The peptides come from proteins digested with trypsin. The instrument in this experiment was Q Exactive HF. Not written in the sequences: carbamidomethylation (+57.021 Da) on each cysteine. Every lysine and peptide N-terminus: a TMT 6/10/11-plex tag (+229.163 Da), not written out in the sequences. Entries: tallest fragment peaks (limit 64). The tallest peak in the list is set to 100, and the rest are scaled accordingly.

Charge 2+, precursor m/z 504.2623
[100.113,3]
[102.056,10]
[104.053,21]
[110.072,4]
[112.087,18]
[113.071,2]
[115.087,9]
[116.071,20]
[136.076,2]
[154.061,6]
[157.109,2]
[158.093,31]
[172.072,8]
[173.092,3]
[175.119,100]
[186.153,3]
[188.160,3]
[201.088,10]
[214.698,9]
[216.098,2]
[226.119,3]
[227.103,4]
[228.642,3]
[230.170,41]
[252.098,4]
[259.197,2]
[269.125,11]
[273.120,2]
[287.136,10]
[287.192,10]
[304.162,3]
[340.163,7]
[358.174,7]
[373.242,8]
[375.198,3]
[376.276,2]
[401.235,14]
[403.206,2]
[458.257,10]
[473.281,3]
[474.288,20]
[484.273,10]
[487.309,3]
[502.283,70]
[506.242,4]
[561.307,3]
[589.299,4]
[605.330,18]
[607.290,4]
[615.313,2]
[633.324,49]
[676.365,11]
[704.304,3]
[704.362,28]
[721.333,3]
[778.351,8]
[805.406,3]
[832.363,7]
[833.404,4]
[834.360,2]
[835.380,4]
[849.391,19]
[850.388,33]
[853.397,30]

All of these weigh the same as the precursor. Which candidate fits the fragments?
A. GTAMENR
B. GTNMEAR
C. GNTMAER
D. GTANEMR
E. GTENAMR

The answer is C, GNTMAER. b and y ions matched: 4 for A, 8 for B, 12 for C, 4 for D and 4 for E.

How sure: firm
Assigned peaks: {"102.056": "imm(E)", "104.053": "imm(M)", "112.087": "imm(R-NH3)", "157.109": "y1-H2O", "158.093": "y1-NH3", "173.092": "int. AE-CO", "175.119": "y1", "201.088": "int. AE", "216.098": "int. NT", "230.170": "tag ion", "259.197": "a1", "287.136": "y2-NH3", "287.192": "b1", "304.162": "y2", "358.174": "y3-NH3", "373.242": "a2", "375.198": "y3", "401.235": "b2", "474.288": "a3", "484.273": "b3-H2O", "502.283": "b3", "506.242": "y4", "605.330": "a4", "607.290": "y5", "615.313": "b4-H2O", "633.324": "b4", "676.365": "a5", "704.304": "y6-NH3", "704.362": "b5", "721.333": "y6", "805.406": "a6", "833.404": "b6"}